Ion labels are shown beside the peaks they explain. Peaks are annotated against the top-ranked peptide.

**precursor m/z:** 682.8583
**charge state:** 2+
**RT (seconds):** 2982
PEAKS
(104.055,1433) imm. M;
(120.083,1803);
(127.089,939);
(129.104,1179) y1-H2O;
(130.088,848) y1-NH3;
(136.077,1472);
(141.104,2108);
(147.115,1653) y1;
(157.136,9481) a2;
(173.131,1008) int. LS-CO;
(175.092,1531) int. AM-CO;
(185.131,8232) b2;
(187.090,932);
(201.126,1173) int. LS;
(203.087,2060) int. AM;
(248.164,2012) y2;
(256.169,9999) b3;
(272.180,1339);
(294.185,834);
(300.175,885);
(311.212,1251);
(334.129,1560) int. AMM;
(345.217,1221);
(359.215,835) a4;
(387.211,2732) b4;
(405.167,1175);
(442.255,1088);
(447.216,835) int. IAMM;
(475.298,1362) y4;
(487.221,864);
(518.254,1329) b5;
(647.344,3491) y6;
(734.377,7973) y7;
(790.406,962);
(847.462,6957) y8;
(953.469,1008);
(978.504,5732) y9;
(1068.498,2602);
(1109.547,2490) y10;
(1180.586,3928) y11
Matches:
1) AIAMMLSGDNITK (very high)
Modified residues: none; Theoretical neutral mass: 1363.6840 Da; Precursor error: +13.2 ppm; Intensity explained: 80%; Bond coverage: 9 of 12; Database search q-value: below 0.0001; Neutral mass: 1363.702 Da; Stretches of unproven order: A1-I2, G8-D9, N10-I11

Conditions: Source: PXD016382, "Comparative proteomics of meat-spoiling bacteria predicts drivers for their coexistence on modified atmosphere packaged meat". Sample details: material: bacterial cells; medium: meat simulation medium; time: exponential growth phase. Digestion of the proteins employed trypsin. The fragmentation method was HCD, and the measurements were made on Q Exactive HF-X.